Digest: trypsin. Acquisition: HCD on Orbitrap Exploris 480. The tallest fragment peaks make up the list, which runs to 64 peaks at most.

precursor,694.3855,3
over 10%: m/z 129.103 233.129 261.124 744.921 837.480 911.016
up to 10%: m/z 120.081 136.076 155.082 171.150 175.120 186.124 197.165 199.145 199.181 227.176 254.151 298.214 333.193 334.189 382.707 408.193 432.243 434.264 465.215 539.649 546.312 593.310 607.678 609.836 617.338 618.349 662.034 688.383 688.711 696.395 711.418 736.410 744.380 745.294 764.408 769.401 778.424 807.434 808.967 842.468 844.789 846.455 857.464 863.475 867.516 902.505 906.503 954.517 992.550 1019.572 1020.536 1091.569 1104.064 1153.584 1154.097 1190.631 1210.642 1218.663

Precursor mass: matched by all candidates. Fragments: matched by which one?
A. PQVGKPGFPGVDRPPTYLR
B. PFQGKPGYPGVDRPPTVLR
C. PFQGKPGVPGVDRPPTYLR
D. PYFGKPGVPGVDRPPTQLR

D; PYFGKPGVPGVDRPPTQLR. Per candidate, the matched b and y ions number 3 for A, 2 for B, 3 for C and 16 for D.

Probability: 99%
Assignments: {"y1": 175.120, "y6": 711.418, "y7": 867.516, "y7++": 434.264, "y11++": 618.349, "y13++": 696.395, "y14++": 744.921, "y15++": 808.967, "y16++": 837.480, "y17++": 911.016, "y17+++": 607.678, "y18++": 992.550, "y18+++": 662.034, "b2": 261.124, "b3": 408.193, "b4": 465.215, "b5": 593.310, "b8": 846.455, "y11-NH3": 1218.663, "y11-NH3++": 609.836, "y14-NH3++": 736.410, "y17-NH3++": 902.505, "a2": 233.129, "prec-H2O+++": 688.383, "prec-NH3+++": 688.711, "internal-PG": 155.082, "internal-GK": 186.124, "internal-PGV": 254.151, "internal-FGK": 333.193, "imm(F)": 120.081, "imm(Y)": 136.076}